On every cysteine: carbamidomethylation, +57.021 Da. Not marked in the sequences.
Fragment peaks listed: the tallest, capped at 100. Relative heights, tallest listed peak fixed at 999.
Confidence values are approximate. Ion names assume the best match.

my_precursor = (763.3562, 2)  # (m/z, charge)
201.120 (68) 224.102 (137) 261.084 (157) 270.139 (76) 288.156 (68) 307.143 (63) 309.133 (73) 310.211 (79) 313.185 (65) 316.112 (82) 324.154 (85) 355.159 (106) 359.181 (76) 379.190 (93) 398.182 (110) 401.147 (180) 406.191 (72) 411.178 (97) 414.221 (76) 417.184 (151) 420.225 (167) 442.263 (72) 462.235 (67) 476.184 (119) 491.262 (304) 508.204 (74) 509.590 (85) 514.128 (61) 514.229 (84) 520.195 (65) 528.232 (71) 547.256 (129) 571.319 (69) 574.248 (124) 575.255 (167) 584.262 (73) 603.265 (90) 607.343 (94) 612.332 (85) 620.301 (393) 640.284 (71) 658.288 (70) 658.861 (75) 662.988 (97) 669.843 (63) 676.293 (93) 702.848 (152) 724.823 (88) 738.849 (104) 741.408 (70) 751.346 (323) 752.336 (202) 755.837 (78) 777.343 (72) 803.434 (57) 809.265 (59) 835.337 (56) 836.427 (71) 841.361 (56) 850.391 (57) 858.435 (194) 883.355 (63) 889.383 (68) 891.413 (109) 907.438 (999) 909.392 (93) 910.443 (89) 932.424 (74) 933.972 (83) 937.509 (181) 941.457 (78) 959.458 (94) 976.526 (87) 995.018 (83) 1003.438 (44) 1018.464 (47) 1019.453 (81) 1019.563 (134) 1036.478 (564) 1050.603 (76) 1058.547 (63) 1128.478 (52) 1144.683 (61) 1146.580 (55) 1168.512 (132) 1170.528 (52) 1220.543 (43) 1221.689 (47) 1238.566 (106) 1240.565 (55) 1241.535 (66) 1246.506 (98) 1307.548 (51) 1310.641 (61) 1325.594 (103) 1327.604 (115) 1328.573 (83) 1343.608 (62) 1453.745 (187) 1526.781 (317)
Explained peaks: 307.143 (y2 +CK) | 420.225 (y3 +L) | 491.262 (y4 +A) | 620.301 (y5 +E) | 751.346 (y6 +M) | 907.438 (y8 +GV) | 1036.478 (y9 +E) | 584.262 (y10^2 +M) | 1238.566 (y11 +A) | 1325.594 (y12 +S) | 201.120 (b2 +SI) | 288.156 (b3 +S) | 676.293 (b7) | 1018.464 (y9-H2O) | 1019.453 (y9-NH3) | 575.255 (y10-H2O^2) | 1220.543 (y11-H2O) | 658.288 (b7-H2O)
Candidate: SISAMEGVMEALCK
Conf.: very high
Next best: none close
Intensity explained: 33%; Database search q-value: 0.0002; Protein: Dynein axonemal heavy chain 17 (Dnah17, A2A520); Residues: 1238-1251; Protein's organism: Mus musculus

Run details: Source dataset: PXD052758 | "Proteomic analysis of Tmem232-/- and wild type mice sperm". Sample species: Mus musculus. Experimental condition: material: sperm from caudal epididymis; time: 8 weeks old; multiplexed genotypes: Tmem232 knockout and wild type. Cleavage enzyme: trypsin. MS used: timsTOF Pro. The peak lists were processed by MaxQuant, which moves fragments of known charge to their 1+ m/z.